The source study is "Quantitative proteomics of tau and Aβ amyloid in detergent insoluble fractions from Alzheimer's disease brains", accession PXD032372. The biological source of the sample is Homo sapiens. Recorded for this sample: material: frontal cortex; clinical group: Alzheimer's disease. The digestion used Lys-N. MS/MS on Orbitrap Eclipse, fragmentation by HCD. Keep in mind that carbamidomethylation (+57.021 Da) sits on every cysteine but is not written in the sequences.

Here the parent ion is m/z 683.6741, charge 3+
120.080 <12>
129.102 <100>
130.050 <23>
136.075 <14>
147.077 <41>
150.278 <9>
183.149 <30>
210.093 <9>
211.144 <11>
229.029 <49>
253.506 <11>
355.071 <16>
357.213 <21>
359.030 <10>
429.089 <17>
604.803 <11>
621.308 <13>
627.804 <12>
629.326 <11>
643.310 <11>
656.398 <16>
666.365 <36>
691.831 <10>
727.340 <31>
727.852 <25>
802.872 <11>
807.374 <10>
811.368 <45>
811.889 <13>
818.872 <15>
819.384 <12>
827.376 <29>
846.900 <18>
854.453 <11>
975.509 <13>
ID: KWLNVHYHCSGAPAAPLQ, probability 90%
Mods: only the fixed ones | Calculated mass: 2048.0050 Da | Bonds covered: 5 of 17 | From protein: Calcium/calmodulin-dependent protein kinase type II subunit gamma (CAMK2G, Q13555) | Position in protein: 541-558 | Organism: Homo sapiens | Measured neutral mass: 2048.000 Da | Residues whose order the peaks leave open: K1-L3, N4-G11, P13-A15, P16-L17
Fragment annotation: 130.050 = y1-NH3; 136.075 = immonium Y; 147.077 = y1; 357.213 = y3; 691.831 = b11++; 727.340 = b12++; 802.872 = b14-NH3++; 811.368 = y15++; 846.900 = b15++